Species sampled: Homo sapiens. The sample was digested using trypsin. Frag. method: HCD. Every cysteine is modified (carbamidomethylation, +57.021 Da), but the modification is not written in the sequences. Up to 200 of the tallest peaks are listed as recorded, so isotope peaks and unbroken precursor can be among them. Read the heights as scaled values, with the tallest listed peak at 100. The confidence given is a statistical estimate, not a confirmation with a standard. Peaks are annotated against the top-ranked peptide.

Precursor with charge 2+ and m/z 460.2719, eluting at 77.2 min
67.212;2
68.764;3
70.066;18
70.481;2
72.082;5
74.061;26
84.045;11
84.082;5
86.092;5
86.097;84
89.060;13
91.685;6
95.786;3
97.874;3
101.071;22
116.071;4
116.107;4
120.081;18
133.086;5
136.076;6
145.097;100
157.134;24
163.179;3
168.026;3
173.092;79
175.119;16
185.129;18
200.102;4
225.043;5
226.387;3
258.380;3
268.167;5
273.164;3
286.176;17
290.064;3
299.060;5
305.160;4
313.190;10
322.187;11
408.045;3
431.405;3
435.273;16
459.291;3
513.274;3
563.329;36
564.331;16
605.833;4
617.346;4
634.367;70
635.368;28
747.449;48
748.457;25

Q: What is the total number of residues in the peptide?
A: Residue count: 8.

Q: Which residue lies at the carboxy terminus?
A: The residue is arginine (R).

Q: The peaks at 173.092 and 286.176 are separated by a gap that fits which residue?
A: For a gap of 113.084, the match is leucine or isoleucine (L/I), with residue mass 113.084.

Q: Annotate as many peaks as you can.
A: 175.119 is y1 +R; 322.187 is y2 +F; 435.273 is y3 +I; 563.329 is y4 +Q; 634.367 is y5 +A; 747.449 is y6 +L; 173.092 is b2 +TA; 286.176 is b3 +L; 305.160 is y2-NH3; 617.346 is y5-NH3; 268.167 is b3-H2O; 74.061 is a1; 145.097 is a2; 157.134 is int. AL-CO; 185.129 is int. AL; 200.102 is int. AQ; 84.045 is Imm-Q-NH3; 86.097 is Imm-L/I; 101.071 is Imm-Q; 120.081 is Imm-F; 564.331 is y4 isotope; 635.368 is y5 isotope; 748.457 is y6 isotope

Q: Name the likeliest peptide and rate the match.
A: TALAQIFR, probability 0.99

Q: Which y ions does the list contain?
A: y1, y2, y3, y4, y5 and y6.

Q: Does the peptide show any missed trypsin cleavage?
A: Zero.

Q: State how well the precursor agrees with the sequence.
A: Calculated m/z 460.2716 implies an error of +0.6 ppm.